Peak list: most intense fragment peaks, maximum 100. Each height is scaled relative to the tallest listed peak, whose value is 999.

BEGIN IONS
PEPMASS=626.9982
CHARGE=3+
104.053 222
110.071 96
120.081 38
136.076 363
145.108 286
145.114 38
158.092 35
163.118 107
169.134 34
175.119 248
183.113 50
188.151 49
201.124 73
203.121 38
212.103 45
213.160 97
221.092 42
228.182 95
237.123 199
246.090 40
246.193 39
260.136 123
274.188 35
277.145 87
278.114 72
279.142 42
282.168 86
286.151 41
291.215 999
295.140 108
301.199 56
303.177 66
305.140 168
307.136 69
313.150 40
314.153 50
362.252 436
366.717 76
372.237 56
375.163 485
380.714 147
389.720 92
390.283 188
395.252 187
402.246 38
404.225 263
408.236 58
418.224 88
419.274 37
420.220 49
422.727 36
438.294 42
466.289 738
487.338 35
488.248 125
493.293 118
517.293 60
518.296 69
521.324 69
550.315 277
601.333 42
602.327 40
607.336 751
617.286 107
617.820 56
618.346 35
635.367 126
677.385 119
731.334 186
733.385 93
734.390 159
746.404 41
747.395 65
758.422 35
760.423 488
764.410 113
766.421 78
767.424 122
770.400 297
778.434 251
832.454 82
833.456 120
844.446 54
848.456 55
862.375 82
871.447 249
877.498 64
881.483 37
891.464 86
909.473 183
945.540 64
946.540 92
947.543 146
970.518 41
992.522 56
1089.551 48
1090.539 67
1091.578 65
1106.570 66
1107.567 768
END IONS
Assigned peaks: imm. M (104.053) | imm. H (110.071) | imm. Y (136.076) | whole tag (145.108) | internal VT-H2O (183.113) | internal VT (201.124) | internal PGG (212.103) | internal YG (221.092) | internal GGM (246.090) | y1-NH3 (274.188) | internal YGG (278.114) | b1 (282.168) | y1 (291.215) | internal PGGT (313.150) | y2 (362.252) | b7-H2O^2 (380.714) | b7^2 (389.720) | b2 (395.252) | a3 (438.294) | b3 (466.289) | y3 (493.293) | y4 (550.315) | y5 (607.336) | b6 (677.385) | b7-H2O (760.423) | y6 (770.400) | b7 (778.434) | y7 (871.447) | a8 (881.483) | b8-H2O (891.464) | b8 (909.473) | y8 (970.518) | b10-H2O (1091.578)
Sequences that fit:
1. (+144.10)-HLAPGGTMVTYGGMAK(+144.10) (confidence 99%)
Modified residues: an iTRAQ 4-plex tag on the N-terminus and an iTRAQ 4-plex tag on K16
Precursor mass error: -0.4 ppm
Backbone bonds with an ion: 13 of 15
Organism: Mus musculus
Precursor neutral mass: 1877.973 Da
Order not shown by the fragments: P4-G6

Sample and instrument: organism=Mus musculus. Experimental condition: material: sperm; itraq mix: Cmtm4 knockout and wild type. Proteolytic enzyme: trypsin. Which instrument? Q Exactive.